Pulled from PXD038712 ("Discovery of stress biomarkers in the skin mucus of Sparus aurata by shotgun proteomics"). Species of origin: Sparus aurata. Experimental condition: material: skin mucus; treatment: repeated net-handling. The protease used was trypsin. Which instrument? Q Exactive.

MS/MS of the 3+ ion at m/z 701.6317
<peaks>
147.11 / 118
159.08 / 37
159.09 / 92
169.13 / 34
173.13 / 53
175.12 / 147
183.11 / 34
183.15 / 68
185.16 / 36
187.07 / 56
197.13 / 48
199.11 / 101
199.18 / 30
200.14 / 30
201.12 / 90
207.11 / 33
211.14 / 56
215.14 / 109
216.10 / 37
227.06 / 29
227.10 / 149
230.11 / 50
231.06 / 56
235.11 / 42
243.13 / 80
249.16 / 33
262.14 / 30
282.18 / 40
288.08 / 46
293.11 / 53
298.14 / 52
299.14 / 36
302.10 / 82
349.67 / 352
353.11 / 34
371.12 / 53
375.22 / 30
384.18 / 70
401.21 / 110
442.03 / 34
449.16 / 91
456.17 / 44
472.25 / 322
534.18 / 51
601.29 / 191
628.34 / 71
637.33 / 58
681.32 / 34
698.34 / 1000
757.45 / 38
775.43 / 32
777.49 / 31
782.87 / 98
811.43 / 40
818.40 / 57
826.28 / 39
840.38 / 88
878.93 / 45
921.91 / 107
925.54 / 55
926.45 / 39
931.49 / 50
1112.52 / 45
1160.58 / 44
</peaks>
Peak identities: 175.12 [y1 +R]; 401.21 [y3 +PE]; 472.25 [y4 +A]; 601.29 [y5 +E]; 698.34 [y6 +P]; 349.67 [y6 2+]; 811.43 [y7 +I]; 926.45 [y8 +D]; 1112.52 [y10 +GE]; 231.06 [b2 +DD]; 288.08 [b3 +G]; 384.18 [y3-NH3]; 681.32 [y6-NH3]; 371.12 [b4-H2O]; 534.18 [b5-H2O]; 826.28 [b7-H2O]; 159.08 [GT internal]; 183.15 [IP-CO internal]; 187.07 [GE internal]; 199.11 [PE-CO internal]; 211.14 [IP internal]; 227.10 [PE internal]; 293.11 [YE internal]; 298.14 [PEA internal]; 302.10 [GED internal]; 449.16 [FGED internal]; 456.17 [YYE internal]
Best hit: DDGTYYEFGEDIPEAPER
Conf.: secure
Mods: none
Calculated mass: 2101.8753 Da
Precursor mass error: -0.9 ppm
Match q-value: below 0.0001
Protein's organism: Sparus aurata
Precursor neutral mass: 2101.873 Da